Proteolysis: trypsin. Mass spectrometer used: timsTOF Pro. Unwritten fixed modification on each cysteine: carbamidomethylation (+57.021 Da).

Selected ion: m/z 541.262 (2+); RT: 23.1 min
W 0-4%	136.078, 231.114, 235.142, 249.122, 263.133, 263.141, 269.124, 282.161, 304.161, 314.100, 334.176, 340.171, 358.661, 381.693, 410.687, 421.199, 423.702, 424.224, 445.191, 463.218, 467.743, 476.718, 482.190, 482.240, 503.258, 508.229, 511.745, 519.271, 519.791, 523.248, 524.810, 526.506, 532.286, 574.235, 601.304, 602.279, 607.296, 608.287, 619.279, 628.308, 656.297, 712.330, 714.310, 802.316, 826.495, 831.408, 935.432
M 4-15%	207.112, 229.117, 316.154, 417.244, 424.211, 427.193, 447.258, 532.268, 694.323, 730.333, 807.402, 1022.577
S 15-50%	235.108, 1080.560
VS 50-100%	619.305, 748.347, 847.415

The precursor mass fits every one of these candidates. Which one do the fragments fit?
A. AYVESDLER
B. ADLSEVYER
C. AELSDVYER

A
In terms of matched b and y ions, the counts are 10 for A, 1 for B and 1 for C.

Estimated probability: 0.99
Ion assignments:
304.161: y(2)
417.244: y(3)
532.268: y(4)
619.305: y(5)
748.347: y(6)
847.415: y(7)
424.211: y(7)(2+)
235.108: b(2)
334.176: b(3)
463.218: b(4)
602.279: y(5)-NH3
730.333: y(6)-H2O
207.112: a(2)
229.117: int VE
235.142: int YV-CO
263.141: int YV
445.191: int ESDL
136.078: immonium Y